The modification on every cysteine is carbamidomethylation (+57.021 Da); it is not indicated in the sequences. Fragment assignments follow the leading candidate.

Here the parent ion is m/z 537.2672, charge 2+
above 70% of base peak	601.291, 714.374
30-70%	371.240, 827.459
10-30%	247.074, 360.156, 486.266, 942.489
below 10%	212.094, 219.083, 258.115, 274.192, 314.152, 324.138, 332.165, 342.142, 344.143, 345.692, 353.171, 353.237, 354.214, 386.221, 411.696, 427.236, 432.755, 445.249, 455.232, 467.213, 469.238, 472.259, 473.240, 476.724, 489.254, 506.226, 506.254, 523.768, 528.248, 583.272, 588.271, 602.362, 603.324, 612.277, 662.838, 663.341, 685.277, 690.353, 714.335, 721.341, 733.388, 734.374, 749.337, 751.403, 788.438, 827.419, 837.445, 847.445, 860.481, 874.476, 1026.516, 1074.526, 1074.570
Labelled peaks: {"219.083": "a2", "247.074": "b2", "274.192": "y2", "332.165": "a3", "342.142": "b3-H2O", "344.143": "internal LDD", "354.214": "y3-NH3", "360.156": "b3", "371.240": "y3", "445.249": "a4", "455.232": "b4-H2O", "469.238": "y4-NH3", "473.240": "b4", "486.266": "y4", "583.272": "y5-H2O", "588.271": "b5", "601.291": "y5", "685.277": "b6-H2O", "714.374": "y6", "827.459": "y7", "942.489": "y8"}
Rank 1: MDILDDPVR [99%]
Chemical formula: C45H76N12O16S | Monoisotopic mass: 1072.5223 Da | Intensity explained: 81% | Observed mass: 1072.520 Da | Residues the ladder does not order: V8-R9

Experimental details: Species: Akkermansia muciniphila ATCC BAA-835. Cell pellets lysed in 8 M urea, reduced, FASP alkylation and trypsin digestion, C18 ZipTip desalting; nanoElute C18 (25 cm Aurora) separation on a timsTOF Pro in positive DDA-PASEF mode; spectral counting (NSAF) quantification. Recorded for this sample: strain: ATCC BAA-835; treatment: monoculture; medium: BHI base medium; material: cell pellet; time: 24 h. The enzyme used for digestion was trypsin. Data acquired on timsTOF Pro.